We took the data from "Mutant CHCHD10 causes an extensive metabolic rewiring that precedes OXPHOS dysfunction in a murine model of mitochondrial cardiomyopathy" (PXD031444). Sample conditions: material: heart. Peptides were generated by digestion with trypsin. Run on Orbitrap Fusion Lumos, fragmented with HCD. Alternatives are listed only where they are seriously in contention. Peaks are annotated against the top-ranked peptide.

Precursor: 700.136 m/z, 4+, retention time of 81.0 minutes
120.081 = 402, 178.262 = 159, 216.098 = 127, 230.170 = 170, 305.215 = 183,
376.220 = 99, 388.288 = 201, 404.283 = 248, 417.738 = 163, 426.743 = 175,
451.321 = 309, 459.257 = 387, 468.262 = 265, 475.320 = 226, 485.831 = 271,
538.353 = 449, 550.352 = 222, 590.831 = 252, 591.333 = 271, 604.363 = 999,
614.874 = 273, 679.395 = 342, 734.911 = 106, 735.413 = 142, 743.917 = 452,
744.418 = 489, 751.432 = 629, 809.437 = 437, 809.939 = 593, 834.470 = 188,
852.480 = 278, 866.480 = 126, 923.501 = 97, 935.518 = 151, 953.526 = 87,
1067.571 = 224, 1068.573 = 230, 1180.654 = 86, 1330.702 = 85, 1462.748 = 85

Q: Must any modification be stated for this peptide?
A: Yes, report a TMTpro tag on the N-terminus, a TMTpro tag on K14 and a TMTpro tag on K16.

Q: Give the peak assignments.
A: y1 +K(tmtpro) 451.321, y2 +S 538.353, y3 2+ +K(tmtpro) 485.831, y4 2+ +E 550.352, y5 2+ +E 614.874, y6 2+ +E 679.395, y7 2+ +E 743.917, y8 2+ +M 809.437, b1 +(tmtpro)-V 404.283, b2 +A 475.320, b3 +E 604.363, b4 +F 751.432, b5 +T 852.480, b6 +T 953.526, b7 +N 1067.571, b8 +L 1180.654, y7-H2O 2+ 734.911, b5-H2O 834.470, b6-H2O 935.518, int. TN 216.098, imm. F 120.081, whole tag 305.215, y7-H2O 2+ iso1 735.413, y7 2+ iso1 744.418, y8 2+ iso1 809.939, b7 iso1 1068.573

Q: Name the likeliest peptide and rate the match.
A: (tmtpro)-VAEFTTNLMEEEEK(tmtpro)SK(tmtpro) [0.99]

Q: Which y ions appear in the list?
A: y1, y2, y3, y4, y5, y6, y7 and y8.